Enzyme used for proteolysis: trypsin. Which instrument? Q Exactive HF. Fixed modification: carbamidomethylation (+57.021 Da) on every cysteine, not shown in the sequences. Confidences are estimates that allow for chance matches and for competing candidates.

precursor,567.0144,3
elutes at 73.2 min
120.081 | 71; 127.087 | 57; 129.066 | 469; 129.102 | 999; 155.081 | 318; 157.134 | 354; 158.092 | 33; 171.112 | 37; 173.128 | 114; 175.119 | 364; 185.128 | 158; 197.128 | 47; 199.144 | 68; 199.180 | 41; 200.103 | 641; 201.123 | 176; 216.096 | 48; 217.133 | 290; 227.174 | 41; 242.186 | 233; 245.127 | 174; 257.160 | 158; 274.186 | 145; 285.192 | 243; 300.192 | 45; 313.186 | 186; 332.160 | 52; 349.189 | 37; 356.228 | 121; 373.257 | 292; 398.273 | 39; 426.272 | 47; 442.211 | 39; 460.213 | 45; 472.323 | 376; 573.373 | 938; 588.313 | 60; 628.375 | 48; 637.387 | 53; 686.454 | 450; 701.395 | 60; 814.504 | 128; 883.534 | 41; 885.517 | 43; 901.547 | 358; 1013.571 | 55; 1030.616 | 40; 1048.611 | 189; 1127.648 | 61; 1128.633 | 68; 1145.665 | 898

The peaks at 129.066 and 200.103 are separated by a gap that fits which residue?
Gap of 71.037 observed, consistent with residue mass 71.037 for alanine (A).

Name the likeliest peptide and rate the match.
GAAILKPFSQLTVVVR 99%

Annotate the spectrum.
- y1 +R, 175.119
- y2 +V, 274.186
- y3 +V, 373.257
- y4 +V, 472.323
- y5 +T, 573.373
- y6 +L, 686.454
- y7 +Q, 814.504
- y8 +S, 901.547
- y9 +F, 1048.611
- y10 +P, 1145.665
- y11²⁺ +K, 637.387
- b2 +GA, 129.066
- b3 +A, 200.103
- b4 +I, 313.186
- b5 +L, 426.272
- b9, 885.517
- b10 +Q, 1013.571
- y1-NH3, 158.092
- y2-NH3, 257.160
- y3-NH3, 356.228
- y8-H2O, 883.534
- y10-H2O, 1127.648
- y10-NH3, 1128.633
- y11-H2O²⁺, 628.375
- a4, 285.192
- a5, 398.273
- int(AI-CO), 157.134
- int(TV-CO), 173.128
- int(AI), 185.128
- int(VV), 199.144
- int(IL-CO), 199.180
- int(TV), 201.123
- int(SQ), 216.096
- int(PF-CO), 217.133
- int(IL), 227.174
- int(LK), 242.186
- int(PF), 245.127
- int(TVV), 300.192
- int(PFS), 332.160
- imm F, 120.081